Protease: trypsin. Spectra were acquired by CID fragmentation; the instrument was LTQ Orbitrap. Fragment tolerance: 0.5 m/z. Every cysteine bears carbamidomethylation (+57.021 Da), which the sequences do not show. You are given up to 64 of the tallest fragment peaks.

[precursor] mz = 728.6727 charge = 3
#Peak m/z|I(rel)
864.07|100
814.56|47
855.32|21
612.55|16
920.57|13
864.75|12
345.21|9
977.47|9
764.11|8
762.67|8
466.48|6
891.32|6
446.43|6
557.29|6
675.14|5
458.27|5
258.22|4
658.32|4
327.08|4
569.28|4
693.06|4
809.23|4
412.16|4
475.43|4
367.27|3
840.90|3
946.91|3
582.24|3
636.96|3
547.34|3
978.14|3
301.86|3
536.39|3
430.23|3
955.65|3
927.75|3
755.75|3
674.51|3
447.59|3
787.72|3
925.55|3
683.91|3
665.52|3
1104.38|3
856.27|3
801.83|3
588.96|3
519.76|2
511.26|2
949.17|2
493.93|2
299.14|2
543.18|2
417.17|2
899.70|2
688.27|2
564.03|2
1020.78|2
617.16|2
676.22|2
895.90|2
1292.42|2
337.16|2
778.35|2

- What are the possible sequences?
  DDGGIVTCEAQNQALPSGHSK
Est. probability: 99%
Runners-up: none

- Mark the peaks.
  y(5)^2 (258.22) | b(4) (345.21) | b(5) (458.27) | b(6) (557.29) | y(6) (612.55) | b(7) (658.32) | y(13)^2 (683.91) | y(14)^2 (764.11) | y(15)^2 (814.56) | y(16)-H2O^2 or y(16)-NH3^2 (855.32) | y(16)^2 (864.07) | y(17)^2 (920.57) | y(18)^2 (949.17) | y(19)^2 (977.47)

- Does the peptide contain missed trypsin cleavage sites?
  Missed cleavages: none.

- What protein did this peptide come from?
  Cell adhesion molecule 4 (CADM4, F1N646), residues 189 to 209.